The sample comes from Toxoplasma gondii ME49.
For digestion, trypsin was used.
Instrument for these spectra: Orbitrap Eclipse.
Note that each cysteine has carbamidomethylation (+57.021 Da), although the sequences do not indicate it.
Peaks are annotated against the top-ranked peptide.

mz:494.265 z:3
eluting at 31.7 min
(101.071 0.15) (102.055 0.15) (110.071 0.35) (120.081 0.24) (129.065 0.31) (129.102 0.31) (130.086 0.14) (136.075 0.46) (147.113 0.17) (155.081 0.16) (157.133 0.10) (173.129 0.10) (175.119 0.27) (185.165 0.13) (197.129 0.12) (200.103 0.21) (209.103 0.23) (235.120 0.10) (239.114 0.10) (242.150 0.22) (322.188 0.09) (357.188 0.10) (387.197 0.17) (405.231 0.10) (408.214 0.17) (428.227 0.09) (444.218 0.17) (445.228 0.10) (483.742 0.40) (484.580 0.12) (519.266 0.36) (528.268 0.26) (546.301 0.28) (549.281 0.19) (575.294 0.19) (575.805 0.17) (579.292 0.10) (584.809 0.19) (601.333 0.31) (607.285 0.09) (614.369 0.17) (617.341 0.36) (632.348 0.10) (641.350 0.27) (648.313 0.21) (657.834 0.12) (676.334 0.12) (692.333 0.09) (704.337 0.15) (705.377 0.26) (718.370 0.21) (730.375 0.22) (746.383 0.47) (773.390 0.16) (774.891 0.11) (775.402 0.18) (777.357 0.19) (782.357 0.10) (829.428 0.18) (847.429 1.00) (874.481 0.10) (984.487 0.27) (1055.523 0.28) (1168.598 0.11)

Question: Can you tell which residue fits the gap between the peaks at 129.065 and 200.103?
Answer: The distance between the peaks is 71.038, which fits the residue mass of alanine (A), 71.037.

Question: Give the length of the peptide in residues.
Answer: 15 amino acid residues.

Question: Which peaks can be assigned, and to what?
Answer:
175.12 y1
546.30 y5
617.34 y6
746.38 y7
847.43 y8
984.49 y9
1055.52 y10
528.27 y10++
1168.60 y11
584.81 y11++
641.35 y12++
705.38 y14++
129.07 b2
200.10 b3
829.43 y8-H2O
483.74 y9-H2O++
519.27 y10-H2O++
575.81 y11-H2O++
632.35 y12-H2O++
101.07 a2
209.10 internal AH
239.11 internal HT
242.15 internal GAL
322.19 internal LAH
102.06 immonium E
110.07 immonium H

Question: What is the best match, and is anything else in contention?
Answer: AGALLAHTEASGNLR (near certain)

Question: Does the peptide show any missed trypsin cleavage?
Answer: Missed cleavages: none.

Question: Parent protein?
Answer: FAD binding domain-containing protein (TGME49_220360, S8F5M8), residues 691 to 705.

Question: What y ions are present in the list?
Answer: y1, y5, y6, y7, y8, y9, y10, y11, y12 and y14.

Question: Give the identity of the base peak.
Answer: The ion at m/z 847.429 is y8, corresponding to the last 8 residues (TEASGNLR), charge 1+.